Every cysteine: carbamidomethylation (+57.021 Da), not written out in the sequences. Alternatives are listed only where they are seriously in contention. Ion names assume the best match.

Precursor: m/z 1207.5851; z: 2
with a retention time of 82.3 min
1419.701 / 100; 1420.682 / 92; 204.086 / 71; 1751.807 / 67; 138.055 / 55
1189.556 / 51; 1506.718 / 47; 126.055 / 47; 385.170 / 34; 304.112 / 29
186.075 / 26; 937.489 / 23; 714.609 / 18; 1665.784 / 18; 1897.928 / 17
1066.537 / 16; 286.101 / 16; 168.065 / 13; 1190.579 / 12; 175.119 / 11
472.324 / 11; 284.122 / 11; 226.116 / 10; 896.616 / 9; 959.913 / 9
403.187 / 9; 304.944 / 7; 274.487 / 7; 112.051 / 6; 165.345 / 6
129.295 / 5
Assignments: [(1419.70, "y12"), (1751.81, "y16"), (1506.72, "y13"), (385.17, "b4-H2O"), (304.11, "b3"), (937.49, "y8"), (1066.54, "y9"), (286.10, "b3-H2O"), (175.12, "y1"), (472.32, "y4"), (226.12, "int(PQ)"), (403.19, "b4")]
Candidates, best first:
#1 TDSVLFSGTSPQQEACYAALLR (confidence 90%)
Molecular formula: C104H164N28O36S; Calculated monoisotopic mass: 2413.1584 Da; Bond coverage: 9 of 21; Protein's organism: Apis mellifera; Neutral mass: 2413.156 Da

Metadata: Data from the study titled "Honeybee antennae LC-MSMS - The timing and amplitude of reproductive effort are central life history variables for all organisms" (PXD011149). The origin of the sample is Apis mellifera. The proteins underwent trypsin digestion. Instrument = Q Exactive.